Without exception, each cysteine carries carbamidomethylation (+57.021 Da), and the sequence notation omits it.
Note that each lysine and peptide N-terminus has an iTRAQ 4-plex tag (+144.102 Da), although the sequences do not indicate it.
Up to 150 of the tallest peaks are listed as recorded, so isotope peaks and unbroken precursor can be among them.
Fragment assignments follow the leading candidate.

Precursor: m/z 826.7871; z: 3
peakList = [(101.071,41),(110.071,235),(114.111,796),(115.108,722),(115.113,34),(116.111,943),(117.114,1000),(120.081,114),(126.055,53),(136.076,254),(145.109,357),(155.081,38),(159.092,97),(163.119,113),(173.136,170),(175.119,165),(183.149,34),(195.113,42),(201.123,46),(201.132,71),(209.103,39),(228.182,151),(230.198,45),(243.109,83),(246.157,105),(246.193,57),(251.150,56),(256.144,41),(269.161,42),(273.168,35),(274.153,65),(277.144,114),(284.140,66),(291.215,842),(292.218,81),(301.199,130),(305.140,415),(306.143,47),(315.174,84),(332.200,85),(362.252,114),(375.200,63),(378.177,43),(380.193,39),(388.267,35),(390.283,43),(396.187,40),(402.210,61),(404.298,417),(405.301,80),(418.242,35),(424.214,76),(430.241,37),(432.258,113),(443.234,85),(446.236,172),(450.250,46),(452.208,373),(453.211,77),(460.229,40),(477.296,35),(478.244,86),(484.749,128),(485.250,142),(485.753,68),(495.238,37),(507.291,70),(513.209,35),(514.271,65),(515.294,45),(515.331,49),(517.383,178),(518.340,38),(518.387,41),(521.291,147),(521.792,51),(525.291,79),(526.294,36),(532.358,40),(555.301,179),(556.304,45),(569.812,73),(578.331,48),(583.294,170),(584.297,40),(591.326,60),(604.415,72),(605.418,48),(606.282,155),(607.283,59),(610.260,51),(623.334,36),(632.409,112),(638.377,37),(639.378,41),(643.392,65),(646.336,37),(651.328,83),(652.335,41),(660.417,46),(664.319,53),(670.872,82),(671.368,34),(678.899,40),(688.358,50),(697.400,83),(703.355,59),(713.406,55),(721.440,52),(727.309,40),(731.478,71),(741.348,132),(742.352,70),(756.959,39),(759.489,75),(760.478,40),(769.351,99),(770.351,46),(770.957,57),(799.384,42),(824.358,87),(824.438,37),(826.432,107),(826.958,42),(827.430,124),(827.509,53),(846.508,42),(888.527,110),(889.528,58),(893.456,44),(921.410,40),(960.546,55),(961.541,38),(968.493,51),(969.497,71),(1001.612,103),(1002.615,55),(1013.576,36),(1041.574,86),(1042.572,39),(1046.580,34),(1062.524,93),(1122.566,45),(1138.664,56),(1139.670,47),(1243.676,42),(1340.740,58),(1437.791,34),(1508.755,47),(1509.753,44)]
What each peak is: 110.071: immonium H | 114.111: reporter ion | 115.108: reporter ion | 115.113: reporter ion | 116.111: reporter ion | 117.114: reporter ion | 145.109: intact tag | 159.092: immonium W | 246.157: a1 | 274.153: b1 | 291.215: y1 | 292.218: y1 iso1 | 375.200: b2 | 404.298: y2 | 405.301: y2 iso1 | 418.242: a3 | 446.236: b3 | 478.244: internal-PPPW | 495.238: internal-PPWN | 513.209: internal-PWND | 517.383: y3 | 518.387: y3 iso1 | 521.291: b6(2+) | 521.792: b6(2+) iso1 | 555.301: a4 | 556.304: a4 iso1 | 569.812: b7(2+) | 583.294: b4 | 584.297: b4 iso1 | 610.260: internal-PPWND | 632.409: y4 | 670.872: y10(2+) | 671.368: y10(2+) iso1 | 727.309: internal-PWNDVD | 731.478: y5 | 846.508: y6 | 960.546: y7 | 961.541: y7 iso1 | 1013.576: a6 | 1041.574: b6 | 1042.572: b6 iso1 | 1243.676: y9 | 1340.740: y10 | 1437.791: y11
Top candidate: ETAHWKPPPWNDVDILK
Reliability: 99%
Modified residues: only the fixed ones
Chemical formula: C108[13C]9H176N27[15N]3O29
Calculated monoisotopic mass: 2477.3432 Da
Mass error: -1.5 ppm
Intensity explained: 50%
Organism: Mus musculus
Residues whose order the peaks leave open: W5-K6, P9-W10

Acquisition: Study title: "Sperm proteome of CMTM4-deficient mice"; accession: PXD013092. The sample under study is from Mus musculus. Cmtm4 knockout mice made by CRISPR-Cas9 show male infertility. Sperm proteins from pooled knockout and wild-type mice were compared by iTRAQ-labelled quantitative proteomics. Conditions of this sample: material: sperm; itraq mix: Cmtm4 knockout and wild type. The peptides come from proteins digested with trypsin. The mass spectrometer was Q Exactive.